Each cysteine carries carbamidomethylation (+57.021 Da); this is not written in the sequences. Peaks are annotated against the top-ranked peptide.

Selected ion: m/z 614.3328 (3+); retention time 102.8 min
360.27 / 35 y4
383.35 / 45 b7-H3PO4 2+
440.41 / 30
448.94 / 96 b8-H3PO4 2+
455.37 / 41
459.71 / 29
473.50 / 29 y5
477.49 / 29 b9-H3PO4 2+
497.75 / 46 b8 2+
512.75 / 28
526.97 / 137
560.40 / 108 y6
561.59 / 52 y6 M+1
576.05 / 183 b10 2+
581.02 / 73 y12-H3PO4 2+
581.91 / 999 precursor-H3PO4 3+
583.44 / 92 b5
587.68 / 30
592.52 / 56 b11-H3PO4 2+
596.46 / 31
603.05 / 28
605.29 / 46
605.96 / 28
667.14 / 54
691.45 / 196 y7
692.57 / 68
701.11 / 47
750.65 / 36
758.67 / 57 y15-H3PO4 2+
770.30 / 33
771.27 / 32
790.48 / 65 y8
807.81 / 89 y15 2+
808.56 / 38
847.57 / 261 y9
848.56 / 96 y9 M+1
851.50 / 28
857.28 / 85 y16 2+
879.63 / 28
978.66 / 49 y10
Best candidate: KVNLKS[Phospho]IMGVMSLGVGK (confidence 98%)
Modified residues: phosphorylation on S6
Theoretical neutral mass: 1839.9716 Da
Mass error: +2.7 ppm
Explained intensity: 78%
Bond coverage: 10 of 16

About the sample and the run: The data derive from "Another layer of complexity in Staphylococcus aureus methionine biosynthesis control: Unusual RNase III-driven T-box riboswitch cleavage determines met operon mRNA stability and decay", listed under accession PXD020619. The sample was taken from Staphylococcus aureus subsp. aureus str. Newman. Protease: trypsin. The spectra were recorded with CID fragmentation. Fragment tolerance: 0.5 m/z.